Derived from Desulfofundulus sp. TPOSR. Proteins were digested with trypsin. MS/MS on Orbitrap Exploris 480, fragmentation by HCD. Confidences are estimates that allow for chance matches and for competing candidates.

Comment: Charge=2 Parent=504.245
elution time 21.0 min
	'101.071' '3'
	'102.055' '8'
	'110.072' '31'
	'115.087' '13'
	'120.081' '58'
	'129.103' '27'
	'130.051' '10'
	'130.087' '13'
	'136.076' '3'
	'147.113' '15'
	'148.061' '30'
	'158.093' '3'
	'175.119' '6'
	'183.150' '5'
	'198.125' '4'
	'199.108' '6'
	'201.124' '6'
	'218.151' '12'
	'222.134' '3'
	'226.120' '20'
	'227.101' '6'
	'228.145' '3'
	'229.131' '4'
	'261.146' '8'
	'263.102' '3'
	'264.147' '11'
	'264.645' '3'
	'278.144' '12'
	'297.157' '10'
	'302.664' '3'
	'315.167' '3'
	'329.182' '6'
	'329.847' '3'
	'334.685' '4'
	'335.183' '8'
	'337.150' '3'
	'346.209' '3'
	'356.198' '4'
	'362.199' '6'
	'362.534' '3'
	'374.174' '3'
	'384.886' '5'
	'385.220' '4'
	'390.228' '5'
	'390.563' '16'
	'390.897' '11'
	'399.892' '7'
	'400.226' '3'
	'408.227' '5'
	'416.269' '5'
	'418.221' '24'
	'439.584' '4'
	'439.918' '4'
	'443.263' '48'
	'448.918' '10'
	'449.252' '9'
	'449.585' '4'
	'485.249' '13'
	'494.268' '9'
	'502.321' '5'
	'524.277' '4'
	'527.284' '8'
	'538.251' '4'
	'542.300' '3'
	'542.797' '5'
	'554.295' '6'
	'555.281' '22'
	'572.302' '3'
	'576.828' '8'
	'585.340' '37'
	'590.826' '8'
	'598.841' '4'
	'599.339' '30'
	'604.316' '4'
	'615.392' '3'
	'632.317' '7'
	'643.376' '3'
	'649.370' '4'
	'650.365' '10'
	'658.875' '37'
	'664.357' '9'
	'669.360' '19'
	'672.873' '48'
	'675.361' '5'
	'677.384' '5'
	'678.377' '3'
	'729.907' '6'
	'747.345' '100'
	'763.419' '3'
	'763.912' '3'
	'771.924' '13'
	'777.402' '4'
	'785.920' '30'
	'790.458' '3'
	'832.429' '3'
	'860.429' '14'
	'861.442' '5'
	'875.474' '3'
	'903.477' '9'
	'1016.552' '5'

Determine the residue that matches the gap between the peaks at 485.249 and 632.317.
The distance between the peaks is 147.068, which fits the residue mass of phenylalanine (F), 147.068.

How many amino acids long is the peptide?
Residues: 8.

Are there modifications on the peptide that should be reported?
No, there is none to report.

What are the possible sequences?
#1 ARQEFDLE (99%)

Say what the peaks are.
- imm(Q), 101.071
- imm(E), 102.055
- imm(F), 120.081
- y1-H2O, 130.051
- y1, 148.061
- b2, 228.145
- y2, 261.146
- b6²⁺, 374.174
- b4, 485.249
- b5, 632.317
- b6, 747.345
- a7, 832.429
- b7, 860.429
Another precursor seems to contribute: RFNHLYRPIFPEPQAK/4 at m/z 504.03, with y1 147.113, y2 218.151, y3 346.209, b3 418.221, y4 443.263, b4 555.281, y5 572.302, y6 669.360